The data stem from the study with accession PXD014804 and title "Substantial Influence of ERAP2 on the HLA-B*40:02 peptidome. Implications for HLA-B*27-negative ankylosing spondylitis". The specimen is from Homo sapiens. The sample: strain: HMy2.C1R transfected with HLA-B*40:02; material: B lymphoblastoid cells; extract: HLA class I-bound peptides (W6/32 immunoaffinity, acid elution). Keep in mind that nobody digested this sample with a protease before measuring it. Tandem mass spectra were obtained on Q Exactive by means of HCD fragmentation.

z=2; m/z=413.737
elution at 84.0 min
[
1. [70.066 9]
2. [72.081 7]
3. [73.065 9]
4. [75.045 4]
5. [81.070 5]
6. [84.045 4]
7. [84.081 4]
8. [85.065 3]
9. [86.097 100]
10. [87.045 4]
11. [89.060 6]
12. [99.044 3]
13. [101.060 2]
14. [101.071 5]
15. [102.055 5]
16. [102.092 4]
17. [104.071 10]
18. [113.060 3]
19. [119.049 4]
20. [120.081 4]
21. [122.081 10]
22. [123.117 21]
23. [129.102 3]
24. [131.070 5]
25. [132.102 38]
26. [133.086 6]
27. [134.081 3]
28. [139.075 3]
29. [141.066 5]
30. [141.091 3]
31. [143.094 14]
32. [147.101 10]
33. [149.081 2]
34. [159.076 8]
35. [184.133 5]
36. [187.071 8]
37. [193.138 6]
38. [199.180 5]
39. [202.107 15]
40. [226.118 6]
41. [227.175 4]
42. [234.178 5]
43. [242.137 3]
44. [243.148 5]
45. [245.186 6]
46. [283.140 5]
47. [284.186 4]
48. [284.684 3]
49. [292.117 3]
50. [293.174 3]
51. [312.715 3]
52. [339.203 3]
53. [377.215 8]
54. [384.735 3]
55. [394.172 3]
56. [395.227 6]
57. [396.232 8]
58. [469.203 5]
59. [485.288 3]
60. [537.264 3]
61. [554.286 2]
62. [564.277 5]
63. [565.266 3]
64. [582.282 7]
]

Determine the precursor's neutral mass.
825.459 Da. Working: subtract the proton mass 1.00728 from the m/z, then multiply by 2.

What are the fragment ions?
immonium P = 70.07, immonium E-H2O = 84.05, immonium L/I = 86.10, immonium Q = 101.07, immonium E = 102.06, y1 = 132.10, a2 = 159.08, b2 = 187.07, y2-H2O = 227.18, y2 = 245.19, int. GPQ = 283.14, int. PQL = 339.20, b5 = 469.20, b6-H2O = 564.28, b6-NH3 = 565.27

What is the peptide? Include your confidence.
GEGPQLLL, 0.90

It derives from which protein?
Large proline-rich protein BAG6 (BAG6, P46379), residues 1056 to 1063.

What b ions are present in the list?
b2 and b5.